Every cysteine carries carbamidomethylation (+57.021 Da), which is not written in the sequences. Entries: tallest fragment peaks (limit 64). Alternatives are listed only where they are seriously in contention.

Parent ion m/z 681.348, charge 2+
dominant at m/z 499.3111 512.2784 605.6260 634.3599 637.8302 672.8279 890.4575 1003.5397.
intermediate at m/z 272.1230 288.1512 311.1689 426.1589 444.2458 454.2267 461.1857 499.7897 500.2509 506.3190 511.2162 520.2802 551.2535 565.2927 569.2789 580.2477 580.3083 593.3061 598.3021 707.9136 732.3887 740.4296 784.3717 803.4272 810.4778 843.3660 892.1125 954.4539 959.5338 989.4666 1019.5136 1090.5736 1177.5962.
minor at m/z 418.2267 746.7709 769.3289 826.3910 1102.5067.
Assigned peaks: 418.2267 = y4, 732.3887 = y7, 803.4272 = y8, 890.4575 = y9, 1003.5397 = y10, 1090.5736 = y11, 1177.5962 = y12, 637.8302 = y13^2+, 272.1230 = b3, 580.3083 = y12-H2O^2+, 454.2267 = b5-H2O, 826.3910 = b9-NH3, 672.8279 = prec-NH3^2+
Hits:
1) SPSSLSANVTSSPK | 99%
PTMs: none
Formula: C56H96N16O23
Explained intensity: 39%
Bonds covered: 8 of 13
Taxon: Mus musculus
Neutral mass: 1360.681 Da
Residues the ladder does not order: N8-T10, S11-K14

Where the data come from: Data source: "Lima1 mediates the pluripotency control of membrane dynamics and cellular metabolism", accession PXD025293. The specimen is from Mus musculus. Experimental condition: treatment: proximity-dependent biotinylation of Lima1 interactors; extract: anti-biotin antibody enrichment of biotinylated peptides. Protease: trypsin. Run on timsTOF Pro. Fragments with a clear isotope pattern were recalculated as singly charged ions.